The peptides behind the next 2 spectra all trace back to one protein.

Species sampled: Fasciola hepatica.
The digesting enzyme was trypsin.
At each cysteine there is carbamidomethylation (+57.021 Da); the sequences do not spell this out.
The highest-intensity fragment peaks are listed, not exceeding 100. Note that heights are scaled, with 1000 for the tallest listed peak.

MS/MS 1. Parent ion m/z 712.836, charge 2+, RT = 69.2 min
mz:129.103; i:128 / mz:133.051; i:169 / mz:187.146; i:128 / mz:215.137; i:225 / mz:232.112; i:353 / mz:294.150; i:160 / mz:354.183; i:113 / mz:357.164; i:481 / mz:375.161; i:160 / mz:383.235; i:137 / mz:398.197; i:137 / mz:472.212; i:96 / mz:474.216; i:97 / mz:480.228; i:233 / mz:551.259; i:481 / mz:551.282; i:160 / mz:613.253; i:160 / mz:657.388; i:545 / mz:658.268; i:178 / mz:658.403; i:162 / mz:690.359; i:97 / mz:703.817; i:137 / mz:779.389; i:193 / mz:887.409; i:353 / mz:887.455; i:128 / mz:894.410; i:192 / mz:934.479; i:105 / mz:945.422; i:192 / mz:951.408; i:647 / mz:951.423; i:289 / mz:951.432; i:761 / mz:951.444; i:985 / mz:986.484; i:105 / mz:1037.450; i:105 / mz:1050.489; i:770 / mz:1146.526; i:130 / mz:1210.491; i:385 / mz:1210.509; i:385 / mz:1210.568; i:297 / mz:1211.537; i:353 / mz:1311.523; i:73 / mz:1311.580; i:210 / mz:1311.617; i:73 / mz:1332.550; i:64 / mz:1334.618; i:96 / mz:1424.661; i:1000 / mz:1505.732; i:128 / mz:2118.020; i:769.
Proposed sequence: ITCVGDDIAWM[+15.9949]K (good, 90%)
Ions assigned: 294.150 = y2; 480.228 = y3; 551.259 = y4; 779.389 = y6; 894.410 = y7; 951.423 = y8; 1050.489 = y9; 1210.509 = y10; 1311.580 = y11; 215.137 = b2; 945.422 = b9; 129.103 = y1-H2O; 1146.526 = y10-CH4SO; 357.164 = b3-H2O; 187.146 = a2; 703.817 = precursor-H2O(2+); 1424.661 = precursor

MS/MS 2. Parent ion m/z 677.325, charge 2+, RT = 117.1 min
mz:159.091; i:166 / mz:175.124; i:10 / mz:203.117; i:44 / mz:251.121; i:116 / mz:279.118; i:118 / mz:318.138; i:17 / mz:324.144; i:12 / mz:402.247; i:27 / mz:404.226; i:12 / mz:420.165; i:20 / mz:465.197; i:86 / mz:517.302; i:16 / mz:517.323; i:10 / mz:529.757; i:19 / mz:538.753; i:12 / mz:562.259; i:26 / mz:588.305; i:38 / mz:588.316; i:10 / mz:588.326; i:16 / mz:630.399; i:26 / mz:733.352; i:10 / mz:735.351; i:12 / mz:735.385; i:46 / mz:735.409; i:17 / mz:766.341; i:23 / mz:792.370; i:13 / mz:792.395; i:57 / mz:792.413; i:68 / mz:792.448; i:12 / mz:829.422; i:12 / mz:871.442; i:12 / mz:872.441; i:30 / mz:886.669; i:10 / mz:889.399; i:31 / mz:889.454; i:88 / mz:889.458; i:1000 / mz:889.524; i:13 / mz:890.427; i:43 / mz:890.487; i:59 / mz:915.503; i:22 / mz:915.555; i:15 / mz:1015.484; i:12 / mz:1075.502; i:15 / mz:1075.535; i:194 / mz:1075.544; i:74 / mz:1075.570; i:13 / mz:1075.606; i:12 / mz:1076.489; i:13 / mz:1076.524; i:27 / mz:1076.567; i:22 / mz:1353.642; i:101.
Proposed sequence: FMWPGFGENLR (firm, 99%)
Ions assigned: 402.247 = y3; 588.305 = y5; 735.385 = y6; 792.395 = y7; 889.454 = y8; 1075.535 = y9; 279.118 = b2; 465.197 = b3; 562.259 = b4; 766.341 = b6; 871.442 = y8-H2O; 872.441 = y8-NH3; 529.757 = y9-NH3(2+); 251.121 = a2; 1353.642 = precursor; 159.091 = imm. W

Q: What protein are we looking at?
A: phosphoenolpyruvate carboxykinase (GTP) (D915_000563, A0A4E0RNQ1).

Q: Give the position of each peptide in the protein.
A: ITCVGDDIAWMK (338-349), FMWPGFGENLR (559-569).

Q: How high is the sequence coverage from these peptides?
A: Coverage 3% (23/658 residues).